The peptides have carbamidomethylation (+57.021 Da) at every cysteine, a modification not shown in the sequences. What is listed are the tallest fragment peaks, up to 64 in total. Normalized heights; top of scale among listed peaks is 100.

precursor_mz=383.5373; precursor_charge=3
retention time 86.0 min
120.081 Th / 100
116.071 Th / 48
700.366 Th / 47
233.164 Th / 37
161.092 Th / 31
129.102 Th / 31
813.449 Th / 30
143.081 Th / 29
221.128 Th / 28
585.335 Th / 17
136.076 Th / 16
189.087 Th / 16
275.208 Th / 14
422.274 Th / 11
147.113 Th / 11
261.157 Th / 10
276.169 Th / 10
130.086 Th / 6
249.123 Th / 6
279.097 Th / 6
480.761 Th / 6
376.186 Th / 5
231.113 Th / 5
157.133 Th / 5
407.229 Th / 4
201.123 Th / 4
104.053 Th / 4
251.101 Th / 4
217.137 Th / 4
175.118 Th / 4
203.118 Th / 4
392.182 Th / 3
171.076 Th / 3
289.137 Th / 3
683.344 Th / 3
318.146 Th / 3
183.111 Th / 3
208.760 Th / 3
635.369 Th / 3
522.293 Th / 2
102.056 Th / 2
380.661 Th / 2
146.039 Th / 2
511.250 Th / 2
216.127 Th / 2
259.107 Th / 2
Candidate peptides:
* STFLDYFKK | 99%
PTMs: none | Calculated monoisotopic mass: 1147.5914 Da | Precursor mass error: -1.1 ppm | Matched intensity: 78% | Bond coverage: 7 of 8 | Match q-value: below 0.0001
Ion assignments:
120.081 Th / 100 "F immonium"
116.071 Th / 48 "?"
700.366 Th / 47 "y_5"
233.164 Th / 37 "internal FL-CO"
161.092 Th / 31 "a_2"
129.102 Th / 31 "y_1-H2O"
813.449 Th / 30 "y_6"
143.081 Th / 29 "?"
221.128 Th / 28 "internal TF-CO"
585.335 Th / 17 "y_4"
136.076 Th / 16 "Y immonium"
189.087 Th / 16 "b_2"
275.208 Th / 14 "y_2"
422.274 Th / 11 "y_3"
147.113 Th / 11 "y_1"
261.157 Th / 10 "internal FL"
276.169 Th / 10 "internal FK"
130.086 Th / 6 "y_1-NH3"
249.123 Th / 6 "internal TF"
279.097 Th / 6 "internal DY"
480.761 Th / 6 "y_7++"
376.186 Th / 5 "internal FLD"
231.113 Th / 5 "internal TF-H2O"
157.133 Th / 5 "?"
407.229 Th / 4 "y_6++"
201.123 Th / 4 "?"
104.053 Th / 4 "?"
251.101 Th / 4 "internal DY-CO"
217.137 Th / 4 "?"
175.118 Th / 4 "?"
203.118 Th / 4 "?"
392.182 Th / 3 "internal LDY"
171.076 Th / 3 "b_2-H2O"
289.137 Th / 3 "?"
683.344 Th / 3 "y_5-NH3"
318.146 Th / 3 "b_3-H2O"
183.111 Th / 3 "?"
208.760 Th / 3 "?"
635.369 Th / 3 "?"
522.293 Th / 2 "?"
102.056 Th / 2 "?"
380.661 Th / 2 "?"
146.039 Th / 2 "?"
511.250 Th / 2 "?"
216.127 Th / 2 "?"
259.107 Th / 2 "?"

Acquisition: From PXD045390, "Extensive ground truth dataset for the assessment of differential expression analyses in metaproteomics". Enzyme used for proteolysis: trypsin. Setup: Orbitrap Exploris 480, HCD.